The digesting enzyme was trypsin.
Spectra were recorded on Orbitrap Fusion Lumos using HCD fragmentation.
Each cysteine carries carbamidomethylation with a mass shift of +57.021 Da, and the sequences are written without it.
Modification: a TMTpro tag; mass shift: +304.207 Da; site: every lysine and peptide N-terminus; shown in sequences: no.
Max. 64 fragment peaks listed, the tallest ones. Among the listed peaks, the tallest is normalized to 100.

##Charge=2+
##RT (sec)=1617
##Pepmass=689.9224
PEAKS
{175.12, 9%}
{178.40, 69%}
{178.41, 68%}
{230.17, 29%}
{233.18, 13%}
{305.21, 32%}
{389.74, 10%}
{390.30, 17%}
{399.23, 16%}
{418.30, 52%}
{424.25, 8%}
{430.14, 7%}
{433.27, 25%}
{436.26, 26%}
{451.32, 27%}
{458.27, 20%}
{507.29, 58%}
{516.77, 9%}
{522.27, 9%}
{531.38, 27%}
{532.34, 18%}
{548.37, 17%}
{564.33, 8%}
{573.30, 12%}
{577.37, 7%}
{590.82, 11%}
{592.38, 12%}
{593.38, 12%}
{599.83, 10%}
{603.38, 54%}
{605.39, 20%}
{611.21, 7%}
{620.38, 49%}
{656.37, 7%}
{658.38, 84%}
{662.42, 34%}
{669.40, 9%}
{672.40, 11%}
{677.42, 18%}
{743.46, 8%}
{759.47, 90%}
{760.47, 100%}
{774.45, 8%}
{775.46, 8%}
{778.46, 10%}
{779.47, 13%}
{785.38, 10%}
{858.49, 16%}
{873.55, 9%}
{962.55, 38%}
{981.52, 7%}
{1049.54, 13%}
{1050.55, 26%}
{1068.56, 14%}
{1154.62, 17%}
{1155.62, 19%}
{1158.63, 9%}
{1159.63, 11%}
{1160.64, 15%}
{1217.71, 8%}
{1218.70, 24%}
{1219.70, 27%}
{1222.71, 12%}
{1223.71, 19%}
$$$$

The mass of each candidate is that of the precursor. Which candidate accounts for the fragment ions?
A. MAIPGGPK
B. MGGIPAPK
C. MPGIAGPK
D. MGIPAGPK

Candidate A. Series b and y, matched ions: 9 for A, 3 for B, 5 for C and 5 for D.

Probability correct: 99%
Assigned peaks: 305.21 intact tag, 436.26 b(1)+, 451.32 y(1)+, 507.29 b(2)+, 548.37 y(2)+, 592.38 a(3)+, 605.39 y(3)+, 620.38 b(3)+, 662.42 y(4)+, 759.47 y(5)+, 774.45 b(5)+